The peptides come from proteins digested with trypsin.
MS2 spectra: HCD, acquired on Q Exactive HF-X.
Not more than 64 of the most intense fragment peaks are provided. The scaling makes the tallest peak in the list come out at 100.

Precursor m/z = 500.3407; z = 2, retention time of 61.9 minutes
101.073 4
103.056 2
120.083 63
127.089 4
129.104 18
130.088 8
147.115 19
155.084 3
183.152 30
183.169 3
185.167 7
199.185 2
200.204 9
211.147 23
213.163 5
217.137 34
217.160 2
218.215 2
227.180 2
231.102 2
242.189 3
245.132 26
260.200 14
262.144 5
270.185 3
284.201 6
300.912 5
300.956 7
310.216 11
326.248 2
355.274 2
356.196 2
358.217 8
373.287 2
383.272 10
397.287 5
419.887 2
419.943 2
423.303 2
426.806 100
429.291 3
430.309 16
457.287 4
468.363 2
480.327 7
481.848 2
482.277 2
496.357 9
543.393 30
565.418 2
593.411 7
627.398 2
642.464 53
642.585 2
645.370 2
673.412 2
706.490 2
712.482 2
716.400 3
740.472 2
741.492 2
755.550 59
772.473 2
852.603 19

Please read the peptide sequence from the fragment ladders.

Precursor neutral mass is 998.667 Da (m/z 500.3407, charge state 2+).

y fragments, read from the C-terminus, starting with one water and one proton (19.018):
y1 147.115: +128.097 = K
y2 260.200: +113.085 = L/I
y3 373.287: +113.087 = L/I
y4 430.309: +57.022 = G
y5 543.393: +113.084 = L/I
y6 642.464: +99.071 = V
y7 755.550: +113.086 = L/I
y8 852.603: +97.053 = P
MH+ minus the last y ion: 147.07 = F

The b series is read from the N-terminus and starts from a proton (1.007):
b2 245.132: +244.125 = maybe F + P, or L/I + M; order not shown
b3 358.217: +113.085 = L/I
b4 457.287: +99.070 = V
b6 627.398: +170.111 = maybe A + V, or G + L/I; order not shown
Final b -> MH+ less water: 354.27 = an unassigned stretch

Assigned peptide FPLVIGILK, theoretical mass 998.653 Da. The mass differences alone cannot distinguish L from I.

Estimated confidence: 0.99
Marked peaks:
120.083 → Imm-F
129.104 → y1-H2O+
130.088 → y1-NH3+
147.115 → y1+
183.152 → int(PL-CO)
185.167 → int(LV-CO)
199.185 → int(IL-CO)
211.147 → int(PL)
213.163 → int(LV)
217.137 → a2+
227.180 → int(IL)
242.189 → y2-H2O+
245.132 → b2+
260.200 → y2+
270.185 → int(VIG)
284.201 → int(IGI)
310.216 → int(PLV)
326.248 → int(LVI)
355.274 → y3-H2O+
358.217 → b3+
373.287 → y3+
383.272 → int(LVIG)
397.287 → int(IGIL)
423.303 → int(PLVI)
426.806 → y8++
429.291 → a4+
430.309 → y4+
457.287 → b4+
480.327 → int(PLVIG)
543.393 → y5+
593.411 → int(PLVIGI)
627.398 → b6+
642.464 → y6+
755.550 → y7+
852.603 → y8+